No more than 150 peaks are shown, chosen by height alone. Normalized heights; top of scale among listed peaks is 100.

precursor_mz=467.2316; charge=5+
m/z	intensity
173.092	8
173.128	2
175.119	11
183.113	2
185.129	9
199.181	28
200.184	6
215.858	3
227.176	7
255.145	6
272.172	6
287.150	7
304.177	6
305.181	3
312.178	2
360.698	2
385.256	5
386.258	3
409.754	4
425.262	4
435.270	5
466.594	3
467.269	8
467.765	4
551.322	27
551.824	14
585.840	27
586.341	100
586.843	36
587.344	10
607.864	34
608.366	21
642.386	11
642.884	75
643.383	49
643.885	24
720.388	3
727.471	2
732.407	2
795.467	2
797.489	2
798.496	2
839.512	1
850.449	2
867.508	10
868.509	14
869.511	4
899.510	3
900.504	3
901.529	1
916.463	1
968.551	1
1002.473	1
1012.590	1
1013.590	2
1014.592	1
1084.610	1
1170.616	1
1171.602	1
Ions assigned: 175.119 y1; 173.092 b2; 435.270 y3; 850.449 y13++; 1170.616 y9; 839.512 y6; 968.551 y7
Match: ATAEEMTKYHSDEYIKFLR
Probability correct: 90%
Formula: C104H158N26O33S
Explained intensity: 5%
Bonds covered: 7 of 18
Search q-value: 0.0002
Organism: Mus musculus
Measured neutral mass: 2331.122 Da
Residues the ladder does not order: A1-T2, A3-M6, T7-H10, S11-D12, Y14-K16, F17-L18

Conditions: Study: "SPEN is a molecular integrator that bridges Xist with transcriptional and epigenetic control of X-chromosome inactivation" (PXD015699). organism=Mus musculus. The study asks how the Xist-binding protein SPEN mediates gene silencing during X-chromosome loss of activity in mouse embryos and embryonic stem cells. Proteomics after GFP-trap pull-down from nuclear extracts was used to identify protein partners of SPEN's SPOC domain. Experimental condition: material: nuclear extract; extract: GFP-trap immunoprecipitate. Enzymatic digestion was performed using trypsin. Instrument = Q Exactive HF-X; fragmentation = HCD.